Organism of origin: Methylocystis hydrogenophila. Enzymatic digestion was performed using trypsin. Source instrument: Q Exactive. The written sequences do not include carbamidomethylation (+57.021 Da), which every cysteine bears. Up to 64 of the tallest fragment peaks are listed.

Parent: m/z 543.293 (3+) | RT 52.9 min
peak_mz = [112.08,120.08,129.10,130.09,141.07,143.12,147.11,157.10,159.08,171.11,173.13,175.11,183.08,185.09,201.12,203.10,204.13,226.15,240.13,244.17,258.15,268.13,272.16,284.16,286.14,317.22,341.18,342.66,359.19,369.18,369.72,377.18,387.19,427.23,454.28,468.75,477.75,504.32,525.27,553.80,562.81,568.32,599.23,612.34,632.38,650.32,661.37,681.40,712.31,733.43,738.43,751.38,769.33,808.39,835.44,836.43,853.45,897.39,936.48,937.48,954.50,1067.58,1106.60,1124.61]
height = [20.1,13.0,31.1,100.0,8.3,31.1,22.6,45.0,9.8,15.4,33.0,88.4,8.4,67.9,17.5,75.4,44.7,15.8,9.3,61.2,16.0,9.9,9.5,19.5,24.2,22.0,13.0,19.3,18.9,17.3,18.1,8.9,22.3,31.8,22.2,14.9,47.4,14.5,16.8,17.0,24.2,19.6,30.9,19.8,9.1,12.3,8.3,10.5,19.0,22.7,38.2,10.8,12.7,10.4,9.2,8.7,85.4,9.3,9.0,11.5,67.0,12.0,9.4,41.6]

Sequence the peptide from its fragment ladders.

The uncharged mass of the precursor at m/z 543.293 (3+) is 1626.857 Da.

With water plus a proton (19.018) as the starting point, the y ladder from the C-terminus reads:
y1 147.11: +128.09 = K
y2 204.13: +57.02 = G
y3 317.22: +113.09 = L/I
y4 454.28: +137.06 = H
y5 568.32: +114.04 = N
y6 681.40: +113.08 = L/I
y7 738.43: +57.03 = G
y8 853.45: +115.02 = D
y9 954.50: +101.05 = T
y10 1067.58: +113.08 = L/I
y11 1124.61: +57.03 = G
Beyond the last y ion, up to the whole peptide (MH+): 503.25 = residues not identified by this step

So far the sequence reads {503.25}GLTDGLNHLGK, with masses in place of the unread parts. L = Leu or Ile.

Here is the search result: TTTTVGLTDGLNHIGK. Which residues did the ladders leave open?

503.25 Da is TTTTV, whose residues add up to 503.259.
The whole peptide comes to 1626.858 Da, against 1626.857 measured.

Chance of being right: 99%
Peak assignments:
130.09  y1-17
175.11  a2
853.45  y8
203.10  b2
185.09  b2-18
954.50  y9
477.75  y9^2+
157.10  int. VG
204.13  y2
1124.61  y11
738.43  y7
173.13  int. TV-28
427.23  y8^2+
129.10  y1-18
143.12  int. GL-28
286.14  b3-18
562.81  y11^2+
147.11  y1
387.19  b4-18
454.28  y4
317.22  y3
612.34  y12^2+
568.32  y5
359.19  int. TTVG
369.72  y7^2+
201.12  int. TV
553.80  y11-18^2+
258.15  int. TVG
171.11  int. GL
468.75  y9-18^2+
1067.58  y10
937.48  y9-17
681.40  y6
272.16  int. GLT
1106.60  y11-18
240.13  int. TVG-18
835.44  y8-18
936.48  y9-18
836.43  y8-17
Another precursor seems to contribute: GSMHGEIGQTQFLPK (3+, m/z 543.94): y2 244.17, y4 504.32, b6 599.23, y5 632.38, b7 712.31, b8 769.33, b9 897.39